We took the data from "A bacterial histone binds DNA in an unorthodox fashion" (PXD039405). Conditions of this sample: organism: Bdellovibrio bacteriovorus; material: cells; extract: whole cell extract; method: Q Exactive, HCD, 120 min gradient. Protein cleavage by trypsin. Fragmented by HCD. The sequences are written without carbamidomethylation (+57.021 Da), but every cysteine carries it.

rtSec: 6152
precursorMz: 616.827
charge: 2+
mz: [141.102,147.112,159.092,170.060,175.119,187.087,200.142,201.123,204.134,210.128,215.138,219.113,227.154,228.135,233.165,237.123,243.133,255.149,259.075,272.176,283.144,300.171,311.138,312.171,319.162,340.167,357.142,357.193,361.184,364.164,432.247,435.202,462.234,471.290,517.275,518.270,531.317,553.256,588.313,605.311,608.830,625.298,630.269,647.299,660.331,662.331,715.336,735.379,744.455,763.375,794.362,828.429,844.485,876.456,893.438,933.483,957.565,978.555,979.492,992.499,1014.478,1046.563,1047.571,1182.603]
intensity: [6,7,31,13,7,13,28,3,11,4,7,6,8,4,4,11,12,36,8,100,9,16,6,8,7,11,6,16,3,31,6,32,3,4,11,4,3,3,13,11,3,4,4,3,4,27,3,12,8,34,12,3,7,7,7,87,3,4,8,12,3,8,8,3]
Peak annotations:
| m/z | ion |
|---|---|
| 147.11 | y1 |
| 159.09 | W immonium |
| 204.13 | y2 |
| 215.14 | int LT |
| 228.14 | int GGI |
| 272.18 | a2 |
| 300.17 | b2 |
| 357.19 | b3 |
| 364.16 | y3 |
| 435.20 | y4 |
| 605.31 | y6 |
| 662.33 | y7 |
| 763.38 | y8 |
| 876.46 | y9 |
| 933.48 | y10 |
| 1046.56 | y11 |
| 1047.57 | y11 isotope |
Best match: WIGLTGGIACGK
ID confidence: confident
Calculated monoisotopic mass: 1231.6383 Da | Bonds covered: 10 of 11 | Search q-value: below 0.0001 | Protein match: Dephospho-CoA kinase (coaE, Q6MIK8) | Residues: 3-14
Likely also present: IEVVFEDEVR, 2+, precursor 617.82. Ions: y1 175.12, b2 243.13, y5 647.30, y6 794.36, y7 893.44, y8 992.50